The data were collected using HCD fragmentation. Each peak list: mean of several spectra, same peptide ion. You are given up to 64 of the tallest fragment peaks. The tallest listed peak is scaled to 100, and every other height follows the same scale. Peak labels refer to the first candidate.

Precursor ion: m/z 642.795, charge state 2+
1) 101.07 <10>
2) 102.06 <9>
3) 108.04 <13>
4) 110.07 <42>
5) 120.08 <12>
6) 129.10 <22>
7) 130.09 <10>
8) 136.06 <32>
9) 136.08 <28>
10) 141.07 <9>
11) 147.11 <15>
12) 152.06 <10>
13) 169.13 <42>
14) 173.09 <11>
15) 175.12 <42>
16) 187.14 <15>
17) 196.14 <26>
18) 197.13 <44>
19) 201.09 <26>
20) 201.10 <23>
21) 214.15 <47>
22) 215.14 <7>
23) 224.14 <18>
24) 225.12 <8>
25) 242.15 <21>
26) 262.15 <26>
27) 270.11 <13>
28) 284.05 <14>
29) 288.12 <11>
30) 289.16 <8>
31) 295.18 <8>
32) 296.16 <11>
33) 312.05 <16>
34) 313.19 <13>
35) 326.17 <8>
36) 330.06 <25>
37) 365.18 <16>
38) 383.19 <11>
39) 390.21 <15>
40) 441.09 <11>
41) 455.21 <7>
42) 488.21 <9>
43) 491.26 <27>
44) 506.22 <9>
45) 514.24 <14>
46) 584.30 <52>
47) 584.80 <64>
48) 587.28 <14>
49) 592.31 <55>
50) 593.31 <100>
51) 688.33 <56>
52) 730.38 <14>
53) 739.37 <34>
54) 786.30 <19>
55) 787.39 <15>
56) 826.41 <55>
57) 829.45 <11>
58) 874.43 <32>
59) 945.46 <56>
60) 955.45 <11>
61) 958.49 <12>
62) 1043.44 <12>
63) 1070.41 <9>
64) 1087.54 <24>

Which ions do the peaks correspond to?
- y1+, 175.12
- y2+, 262.15
- y4+, 506.22
- y6+, 786.30
- y9+, 1043.44
- b2+, 242.15
- b3+, 313.19
- y4-H2O+, 488.21
- y5-H2O+, 587.28
- y6-H3PO4+, 688.33
- y7-H3PO4+, 787.39
- y8-H3PO4+, 874.43
- y9-H3PO4+, 945.46
- b2-H2O+, 224.14
- b2-NH3+, 225.12
- b3-H2O+, 295.18
- b3-NH3+, 296.16
- b4-NH3+, 383.19
- a1+, 101.07
- a2+, 214.15
- imm. E, 102.06

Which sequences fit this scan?
QLASVT[+79.9663]VEDSR (confidence 0.95)